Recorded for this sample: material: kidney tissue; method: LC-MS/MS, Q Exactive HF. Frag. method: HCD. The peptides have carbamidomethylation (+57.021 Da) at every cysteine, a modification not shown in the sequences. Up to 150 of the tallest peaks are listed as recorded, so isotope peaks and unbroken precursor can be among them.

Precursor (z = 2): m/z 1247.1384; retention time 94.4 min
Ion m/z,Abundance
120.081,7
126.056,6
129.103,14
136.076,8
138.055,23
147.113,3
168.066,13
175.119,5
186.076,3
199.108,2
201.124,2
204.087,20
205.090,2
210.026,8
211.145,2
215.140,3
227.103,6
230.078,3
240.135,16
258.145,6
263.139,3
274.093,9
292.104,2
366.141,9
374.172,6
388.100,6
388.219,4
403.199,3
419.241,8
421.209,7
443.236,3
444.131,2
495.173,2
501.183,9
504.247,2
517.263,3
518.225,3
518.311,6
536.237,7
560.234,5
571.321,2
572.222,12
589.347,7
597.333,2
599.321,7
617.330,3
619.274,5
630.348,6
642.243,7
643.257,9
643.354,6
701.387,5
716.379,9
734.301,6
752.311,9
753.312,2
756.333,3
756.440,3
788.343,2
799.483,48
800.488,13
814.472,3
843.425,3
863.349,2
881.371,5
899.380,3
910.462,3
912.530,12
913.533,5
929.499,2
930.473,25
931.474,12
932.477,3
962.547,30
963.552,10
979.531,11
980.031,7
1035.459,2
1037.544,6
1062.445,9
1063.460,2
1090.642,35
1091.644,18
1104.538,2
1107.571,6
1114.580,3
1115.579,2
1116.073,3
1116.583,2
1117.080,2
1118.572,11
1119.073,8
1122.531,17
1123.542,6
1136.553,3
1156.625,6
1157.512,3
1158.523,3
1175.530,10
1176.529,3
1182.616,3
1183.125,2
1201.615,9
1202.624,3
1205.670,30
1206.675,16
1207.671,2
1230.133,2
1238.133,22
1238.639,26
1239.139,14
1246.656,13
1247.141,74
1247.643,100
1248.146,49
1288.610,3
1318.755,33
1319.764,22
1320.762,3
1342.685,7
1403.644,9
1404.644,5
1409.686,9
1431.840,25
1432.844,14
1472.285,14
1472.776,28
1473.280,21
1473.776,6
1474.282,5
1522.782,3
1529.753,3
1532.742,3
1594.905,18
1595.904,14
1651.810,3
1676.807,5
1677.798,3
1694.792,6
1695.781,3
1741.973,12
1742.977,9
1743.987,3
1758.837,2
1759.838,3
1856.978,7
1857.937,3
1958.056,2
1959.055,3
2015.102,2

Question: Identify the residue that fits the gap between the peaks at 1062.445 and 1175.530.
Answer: The two peaks differ by 113.085; this matches leucine or isoleucine (L/I), residue mass 113.084.

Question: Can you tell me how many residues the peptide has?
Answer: It contains 20 residues.

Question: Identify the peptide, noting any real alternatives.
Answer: EKYDTDFYILDKYPLAVRPF
Confidence: almost certain, 99%

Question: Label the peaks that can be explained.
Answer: 120.081 is immonium F, 136.076 is immonium Y, 211.145 is internal-PL, 240.135 is b2-H2O, 258.145 is b2, 263.139 is y2, 403.199 is b3-H2O, 419.241 is y3, 421.209 is b3, 495.173 is internal-YDTD, 504.247 is internal-DKYP, 518.225 is b4-H2O, 518.311 is y4, 536.237 is b4, 589.347 is y5, 619.274 is b5-H2O, 734.301 is b6-H2O, 752.311 is b6, 753.312 is b6 isotope, 799.483 is y7, 800.488 is y7 isotope, 881.371 is b7-H2O, 899.380 is b7, 962.547 is y8, 963.552 is y8 isotope, 979.531 is y16++, 980.031 is y16++ isotope, 1062.445 is b8, 1090.642 is y9, 1091.644 is y9 isotope, 1107.571 is b18-NH3++, 1118.572 is y18++, 1119.073 is y18++ isotope, 1157.512 is b9-H2O, 1158.523 is b9-H2O isotope, 1175.530 is b9, 1176.529 is b9 isotope, 1182.616 is y19++, 1183.125 is y19++ isotope, 1205.670 is y10, 1206.675 is y10 isotope, 1207.671 is y10 2nd isotope, 1238.133 is precursor-H2O++, 1238.639 is precursor-H2O++ isotope, 1239.139 is precursor-H2O++ 2nd isotope, 1247.141 is precursor++, 1247.643 is precursor++ isotope, 1248.146 is precursor++ 2nd isotope, 1288.610 is b10, 1318.755 is y11, 1319.764 is y11 isotope, 1320.762 is y11 2nd isotope, 1403.644 is b11, 1404.644 is b11 isotope, 1431.840 is y12, 1432.844 is y12 isotope, 1594.905 is y13, 1595.904 is y13 isotope, 1694.792 is b13, 1741.973 is y14, 1742.977 is y14 isotope, 1743.987 is y14 2nd isotope, 1958.056 is y16, 1959.055 is y16 isotope

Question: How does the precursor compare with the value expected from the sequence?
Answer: Theoretical m/z = 1247.1387, thus error = -0.2 ppm.

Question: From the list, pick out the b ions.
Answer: b2, b3, b4, b6, b7, b8, b9, b10, b11 and b13.

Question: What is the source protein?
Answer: Aspartate--tRNA ligase, cytoplasmic (DARS1, P14868), residues 382 to 401.